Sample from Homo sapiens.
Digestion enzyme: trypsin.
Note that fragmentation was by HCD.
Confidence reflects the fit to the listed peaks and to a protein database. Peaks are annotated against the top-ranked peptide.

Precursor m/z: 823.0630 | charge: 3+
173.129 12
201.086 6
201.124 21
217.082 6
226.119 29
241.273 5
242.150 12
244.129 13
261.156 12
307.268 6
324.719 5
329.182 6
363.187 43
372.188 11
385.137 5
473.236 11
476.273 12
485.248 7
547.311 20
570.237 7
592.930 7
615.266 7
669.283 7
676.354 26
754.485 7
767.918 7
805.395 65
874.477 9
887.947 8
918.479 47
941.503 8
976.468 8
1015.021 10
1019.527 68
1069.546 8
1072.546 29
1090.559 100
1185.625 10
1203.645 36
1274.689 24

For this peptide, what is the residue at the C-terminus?
Lysine (K).

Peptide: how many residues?
Its length is 23 residues.

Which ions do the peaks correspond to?
363.187 is y3, 476.273 is y4, 547.311 is y5, 676.354 is y6, 805.395 is y7, 918.479 is y8, 1019.527 is y9, 1090.559 is y10, 1203.645 is y11, 1274.689 is y12, 244.129 is b2, 372.188 is b3, 473.236 is b4, 1072.546 is y10-H2O, 1185.625 is y11-H2O, 887.947 is y17-H2O^2, 226.119 is b2-H2O, 173.129 is internal LS-CO, 201.086 is internal EA, 201.124 is internal LS, 217.082 is internal TD, 242.150 is internal LQ

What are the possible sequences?
(carb)-SLQTDSSNTDTALATLEEALSEK 99%

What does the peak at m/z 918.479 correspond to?
At m/z 918.479: y8, corresponding to the last 8 residues (LEEALSEK), charge 1+.

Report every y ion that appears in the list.
y3, y4, y5, y6, y7, y8, y9, y10, y11 and y12.

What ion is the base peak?
The peak at m/z 1090.559 belongs to y10, i.e. the last 10 residues (ATLEEALSEK), charge 1+.